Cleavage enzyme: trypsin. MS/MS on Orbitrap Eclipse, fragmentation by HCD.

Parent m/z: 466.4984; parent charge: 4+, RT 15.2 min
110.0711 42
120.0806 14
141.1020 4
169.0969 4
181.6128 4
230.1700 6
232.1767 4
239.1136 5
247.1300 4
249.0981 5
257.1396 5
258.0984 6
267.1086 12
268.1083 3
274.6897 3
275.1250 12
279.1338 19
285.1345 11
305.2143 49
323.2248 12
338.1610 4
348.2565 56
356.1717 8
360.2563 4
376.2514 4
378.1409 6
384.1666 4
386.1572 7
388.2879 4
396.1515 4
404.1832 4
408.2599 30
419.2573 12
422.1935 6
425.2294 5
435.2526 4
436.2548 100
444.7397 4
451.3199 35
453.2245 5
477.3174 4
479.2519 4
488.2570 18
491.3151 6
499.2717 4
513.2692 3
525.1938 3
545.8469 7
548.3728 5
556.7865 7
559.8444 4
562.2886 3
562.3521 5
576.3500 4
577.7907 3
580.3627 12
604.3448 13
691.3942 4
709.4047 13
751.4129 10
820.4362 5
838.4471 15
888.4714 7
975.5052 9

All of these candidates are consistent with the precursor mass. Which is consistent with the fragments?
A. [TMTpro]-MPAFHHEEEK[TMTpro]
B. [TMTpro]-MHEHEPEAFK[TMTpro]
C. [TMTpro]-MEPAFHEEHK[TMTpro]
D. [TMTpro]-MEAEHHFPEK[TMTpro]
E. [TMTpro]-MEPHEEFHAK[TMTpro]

A
b and y ions matched in the spectrum: 14 for A, 2 for B, 2 for C, 3 for D and 2 for E.

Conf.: 99%
Marked peaks: 110.0711 imm(H), 120.0806 imm(F), 141.1020 int(PA-28), 169.0969 int(PA), 239.1136 int(HE-28), 247.1300 int(HH-28), 249.0981 int(HE-18), 257.1396 int(FH-28), 267.1086 int(HE), 275.1250 int(HH), 285.1345 int(FH), 305.2143 cleaved tag, 356.1717 int(AFH), 378.1409 int(HEE-18), 396.1515 int(HEE), 408.2599 a1, 422.1935 int(FHH), 436.2548 b1, 444.7397 b5^2+, 451.3199 y1, 453.2245 int(PAFH), 479.2519 y5-18^2+, 488.2570 y5^2+, 513.2692 b6^2+, 525.1938 int(HEEE), 556.7865 y6^2+, 562.3521 y2-18, 576.3500 a3, 577.7907 b7^2+, 580.3627 y2, 604.3448 b3, 691.3942 y3-18, 709.4047 y3, 751.4129 b4, 820.4362 y4-18, 838.4471 y4, 888.4714 b5, 975.5052 y5